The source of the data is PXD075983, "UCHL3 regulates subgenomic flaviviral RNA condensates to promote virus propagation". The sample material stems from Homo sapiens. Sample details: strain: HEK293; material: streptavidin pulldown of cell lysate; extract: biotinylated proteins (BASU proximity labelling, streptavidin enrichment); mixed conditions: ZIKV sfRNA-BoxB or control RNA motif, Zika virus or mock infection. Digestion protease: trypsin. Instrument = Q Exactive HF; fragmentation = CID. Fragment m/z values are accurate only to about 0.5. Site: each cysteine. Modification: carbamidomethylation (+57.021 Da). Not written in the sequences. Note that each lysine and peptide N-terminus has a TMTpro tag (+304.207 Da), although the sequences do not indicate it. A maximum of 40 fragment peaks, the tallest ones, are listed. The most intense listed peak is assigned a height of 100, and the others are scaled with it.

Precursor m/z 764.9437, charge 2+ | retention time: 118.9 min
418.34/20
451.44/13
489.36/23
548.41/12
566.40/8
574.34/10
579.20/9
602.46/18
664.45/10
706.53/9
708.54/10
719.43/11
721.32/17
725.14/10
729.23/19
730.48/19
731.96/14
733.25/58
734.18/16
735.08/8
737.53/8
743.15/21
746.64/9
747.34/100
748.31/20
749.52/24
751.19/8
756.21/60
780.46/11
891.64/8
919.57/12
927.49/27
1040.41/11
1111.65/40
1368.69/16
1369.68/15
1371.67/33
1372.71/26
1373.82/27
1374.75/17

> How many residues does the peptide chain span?
Residue count: 11.

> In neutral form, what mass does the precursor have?
That works out to 1527.873 Da: (m/z − 1.00728) × 2.

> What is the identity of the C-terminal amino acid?
R = arginine.

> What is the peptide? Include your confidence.
LAIFGIGYNTR [0.99]

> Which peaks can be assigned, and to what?
780.46,y7
927.49,y8
1111.65,y10
418.34,b1
489.36,b2
602.46,b3
749.52,b4
919.57,b6
574.34,a3
891.64,a6
756.21,precursor-18^2

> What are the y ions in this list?
y7, y8 and y10.

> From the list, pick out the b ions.
b1, b2, b3, b4 and b6.